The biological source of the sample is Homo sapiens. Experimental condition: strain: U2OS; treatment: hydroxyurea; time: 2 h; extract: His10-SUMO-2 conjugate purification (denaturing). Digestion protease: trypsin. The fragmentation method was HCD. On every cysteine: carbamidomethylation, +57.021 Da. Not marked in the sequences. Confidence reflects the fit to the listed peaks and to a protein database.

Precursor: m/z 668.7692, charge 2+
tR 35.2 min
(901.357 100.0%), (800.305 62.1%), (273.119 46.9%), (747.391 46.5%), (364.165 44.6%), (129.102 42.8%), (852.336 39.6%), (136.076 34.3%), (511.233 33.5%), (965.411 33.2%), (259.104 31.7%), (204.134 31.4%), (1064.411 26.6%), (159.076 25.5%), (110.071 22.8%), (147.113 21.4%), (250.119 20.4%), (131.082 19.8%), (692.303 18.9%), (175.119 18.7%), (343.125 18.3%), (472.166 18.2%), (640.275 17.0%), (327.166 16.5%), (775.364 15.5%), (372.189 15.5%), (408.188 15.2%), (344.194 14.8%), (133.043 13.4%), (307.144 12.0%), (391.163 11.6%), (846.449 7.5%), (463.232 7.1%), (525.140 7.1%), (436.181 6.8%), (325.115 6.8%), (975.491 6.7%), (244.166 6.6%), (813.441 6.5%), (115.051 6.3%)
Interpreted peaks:
147.113 y1 +K
204.134 y2 +G
364.165 y3 +C
511.233 y4 +F
640.275 y5 +E
800.305 y6 +C
901.357 y7 +T
1064.411 y8 +Y
159.076 b2 +TG
273.119 b3 +N
436.181 b4 +Y
129.102 y1-H2O
131.082 a2
408.188 a4
133.043 imm. C(cam)
136.076 imm. Y
Best match: TGNYTCEFCGK [99%]
Modifications: only the fixed ones
Chemical formula: C55H81N15O20S2
Precursor error: +1.1 ppm
Intensity explained: 57%
Order not fixed by the main ion series: T1-G2